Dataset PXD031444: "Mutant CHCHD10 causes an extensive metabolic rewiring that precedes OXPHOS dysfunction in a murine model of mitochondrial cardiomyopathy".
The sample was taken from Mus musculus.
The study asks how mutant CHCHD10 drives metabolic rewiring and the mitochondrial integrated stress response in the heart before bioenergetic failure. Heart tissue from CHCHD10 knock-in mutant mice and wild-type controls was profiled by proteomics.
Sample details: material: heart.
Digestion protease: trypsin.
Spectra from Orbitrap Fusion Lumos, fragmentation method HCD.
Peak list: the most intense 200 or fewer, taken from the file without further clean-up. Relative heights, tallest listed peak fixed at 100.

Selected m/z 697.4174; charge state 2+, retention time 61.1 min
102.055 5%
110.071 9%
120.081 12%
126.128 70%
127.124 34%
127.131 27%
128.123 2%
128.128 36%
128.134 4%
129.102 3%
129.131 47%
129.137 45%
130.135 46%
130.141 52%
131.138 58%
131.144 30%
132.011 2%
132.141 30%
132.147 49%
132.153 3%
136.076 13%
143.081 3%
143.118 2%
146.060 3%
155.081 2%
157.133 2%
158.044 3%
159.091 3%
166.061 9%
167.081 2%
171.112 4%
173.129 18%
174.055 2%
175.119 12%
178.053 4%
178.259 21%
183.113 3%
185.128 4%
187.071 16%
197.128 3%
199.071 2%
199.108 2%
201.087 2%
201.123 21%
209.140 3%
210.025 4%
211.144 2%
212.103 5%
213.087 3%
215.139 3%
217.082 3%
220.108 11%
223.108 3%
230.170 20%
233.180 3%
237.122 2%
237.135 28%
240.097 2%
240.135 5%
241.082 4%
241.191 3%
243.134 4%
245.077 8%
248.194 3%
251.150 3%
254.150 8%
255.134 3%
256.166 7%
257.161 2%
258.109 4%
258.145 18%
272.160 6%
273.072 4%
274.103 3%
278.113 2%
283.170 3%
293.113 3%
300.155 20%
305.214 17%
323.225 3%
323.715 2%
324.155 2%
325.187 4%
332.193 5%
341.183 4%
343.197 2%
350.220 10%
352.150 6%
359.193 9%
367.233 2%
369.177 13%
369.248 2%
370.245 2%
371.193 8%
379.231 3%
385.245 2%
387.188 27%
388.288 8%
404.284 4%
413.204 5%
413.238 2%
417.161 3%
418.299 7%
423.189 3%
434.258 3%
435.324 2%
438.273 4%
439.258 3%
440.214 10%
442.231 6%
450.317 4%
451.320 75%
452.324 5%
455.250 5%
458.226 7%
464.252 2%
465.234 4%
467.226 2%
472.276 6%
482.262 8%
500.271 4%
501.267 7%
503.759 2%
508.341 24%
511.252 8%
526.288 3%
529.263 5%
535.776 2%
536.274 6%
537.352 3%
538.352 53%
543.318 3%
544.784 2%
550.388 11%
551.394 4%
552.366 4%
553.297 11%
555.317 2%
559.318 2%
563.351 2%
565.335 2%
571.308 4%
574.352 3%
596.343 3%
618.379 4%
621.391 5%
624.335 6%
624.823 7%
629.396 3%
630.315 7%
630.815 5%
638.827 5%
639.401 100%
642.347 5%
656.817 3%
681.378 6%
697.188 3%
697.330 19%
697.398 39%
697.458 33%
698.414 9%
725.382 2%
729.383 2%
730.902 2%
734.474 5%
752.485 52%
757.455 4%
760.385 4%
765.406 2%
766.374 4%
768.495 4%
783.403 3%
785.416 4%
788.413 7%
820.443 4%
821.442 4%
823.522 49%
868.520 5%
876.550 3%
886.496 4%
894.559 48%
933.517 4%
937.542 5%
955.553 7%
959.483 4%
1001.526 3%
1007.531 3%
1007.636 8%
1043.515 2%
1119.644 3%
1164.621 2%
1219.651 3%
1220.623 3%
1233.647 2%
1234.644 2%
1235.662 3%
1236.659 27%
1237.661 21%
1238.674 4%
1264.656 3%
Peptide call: SLGEIAALTSK(tmtpro) (99%)
Error: +3.8 ppm
Matched intensity: 61%
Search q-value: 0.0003
Source protein: Vinculin (Vcl, Q64727)
Residues: 434-444
Taxon: Mus musculus
Matched peaks: 102.055 (imm E) | 126.128 (reporter) | 127.124 (reporter) | 127.131 (reporter) | 128.123 (reporter) | 128.128 (reporter) | 128.134 (reporter) | 129.131 (reporter) | 129.137 (reporter) | 130.135 (reporter) | 130.141 (reporter) | 131.138 (reporter) | 131.144 (reporter) | 132.141 (reporter) | 132.147 (reporter) | 132.153 (reporter) | 143.081 (internal AA) | 143.118 (internal LG-CO) | 157.133 (internal IA-CO) | 171.112 (internal LG) | 173.129 (a2) | 183.113 (b2-H2O) | 185.128 (internal IA) | 187.071 (internal GE) | 197.128 (internal LT-H2O) | 201.123 (b2) | 215.139 (internal LT) | 240.135 (b3-H2O) | 243.134 (internal EI) | 256.166 (internal IAA) | 258.145 (b3) | 300.155 (internal LGE) | 305.214 (tag ion) | 359.193 (a4) | 369.177 (b4-H2O) | 369.248 (internal IAAL) | 371.193 (internal GEIA) | 387.188 (b4) | 413.238 (internal LGEI) | 451.320 (y1) | 452.324 (y1 13C) | 472.276 (a5) | 482.262 (b5-H2O) | 500.271 (b5) | 538.352 (y2) | 543.318 (a6) | 553.297 (b6-H2O) | 571.308 (b6) | 621.391 (y3-H2O) | 624.335 (b7-H2O) | 639.401 (y3) | 642.347 (b7) | 734.474 (y4-H2O) | 752.485 (y4) | 823.522 (y5) | 876.550 (y6-H2O) | 894.559 (y6) | 1007.636 (y7)